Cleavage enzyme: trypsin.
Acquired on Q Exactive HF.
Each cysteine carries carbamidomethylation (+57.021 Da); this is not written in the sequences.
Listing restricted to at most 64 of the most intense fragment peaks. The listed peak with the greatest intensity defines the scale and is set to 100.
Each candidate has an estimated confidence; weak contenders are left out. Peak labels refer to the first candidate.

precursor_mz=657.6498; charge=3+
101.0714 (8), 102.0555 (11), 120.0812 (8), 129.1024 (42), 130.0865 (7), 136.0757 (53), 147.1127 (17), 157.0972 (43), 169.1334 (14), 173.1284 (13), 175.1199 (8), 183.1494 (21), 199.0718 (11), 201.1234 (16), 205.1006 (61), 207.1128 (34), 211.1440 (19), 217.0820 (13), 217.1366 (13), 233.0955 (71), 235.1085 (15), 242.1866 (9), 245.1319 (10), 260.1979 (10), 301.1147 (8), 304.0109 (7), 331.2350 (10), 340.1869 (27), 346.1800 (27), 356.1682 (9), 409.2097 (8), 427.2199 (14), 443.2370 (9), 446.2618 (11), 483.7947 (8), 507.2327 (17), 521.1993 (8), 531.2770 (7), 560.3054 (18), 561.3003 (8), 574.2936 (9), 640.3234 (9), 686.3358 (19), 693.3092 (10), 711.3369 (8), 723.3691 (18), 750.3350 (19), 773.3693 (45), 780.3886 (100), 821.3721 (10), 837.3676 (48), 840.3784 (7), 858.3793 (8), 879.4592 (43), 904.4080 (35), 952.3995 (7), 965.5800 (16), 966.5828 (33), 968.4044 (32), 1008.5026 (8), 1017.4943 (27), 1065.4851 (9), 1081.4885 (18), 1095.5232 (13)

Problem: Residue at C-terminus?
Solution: Lysine, symbol K.

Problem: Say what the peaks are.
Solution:
147.11,y1
260.20,y2
331.24,y3
446.26,y4
560.31,y5
723.37,y6
780.39,y7
879.46,y8
1008.50,y9
235.11,b2
574.29,b5
129.10,y1-H2O
130.09,y1-NH3
242.19,y2-H2O
207.11,a2
301.11,int. NDA
340.19,int. PLE
427.22,int. PLES
101.07,imm Q
102.06,imm E
136.08,imm Y

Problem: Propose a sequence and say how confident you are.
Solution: YAPLESSQSEVGYNDALK
Probability: 99%

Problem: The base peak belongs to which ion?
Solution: Peak at m/z 780.3886, assigned y7: the last 7 residues (GYNDALK), charge 1+.

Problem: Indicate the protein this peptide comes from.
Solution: Oligoendopeptidase (pepF, A0AAI8QGY9), residues 309 to 326.

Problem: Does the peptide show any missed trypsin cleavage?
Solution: No site was missed.